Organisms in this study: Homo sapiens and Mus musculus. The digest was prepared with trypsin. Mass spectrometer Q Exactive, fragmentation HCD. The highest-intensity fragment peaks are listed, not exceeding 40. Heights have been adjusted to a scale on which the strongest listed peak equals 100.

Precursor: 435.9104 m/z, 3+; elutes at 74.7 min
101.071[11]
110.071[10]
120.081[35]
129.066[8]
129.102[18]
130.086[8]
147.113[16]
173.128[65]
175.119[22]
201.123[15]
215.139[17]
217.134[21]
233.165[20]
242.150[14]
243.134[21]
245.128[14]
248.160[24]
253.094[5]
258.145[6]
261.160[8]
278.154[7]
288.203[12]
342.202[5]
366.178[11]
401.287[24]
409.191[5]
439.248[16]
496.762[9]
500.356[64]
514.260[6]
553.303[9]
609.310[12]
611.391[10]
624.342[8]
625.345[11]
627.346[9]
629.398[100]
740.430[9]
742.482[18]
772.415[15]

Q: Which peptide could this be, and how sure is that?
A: SIIDHLLTHEK, probability 0.99

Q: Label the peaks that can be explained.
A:
a2	173.13
y1-H2O	129.10
y7 2+	439.25
y1	147.11
b2	201.12
IDH internal	366.18
immonium H	110.07
y9 2+	553.30
y6	740.43
y5	627.35
y8 2+	496.76
y1-NH3	130.09
y2-H2O	258.15
y4	514.26
IID internal	342.20

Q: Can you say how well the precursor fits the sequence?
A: The expected m/z is 435.9102, making the error +0.4 ppm.

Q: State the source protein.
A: Protein DOP1B (DOP1B, Q9Y3R5, Homo sapiens), residues 1993 to 2003.

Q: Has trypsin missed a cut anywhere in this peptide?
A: No site was missed.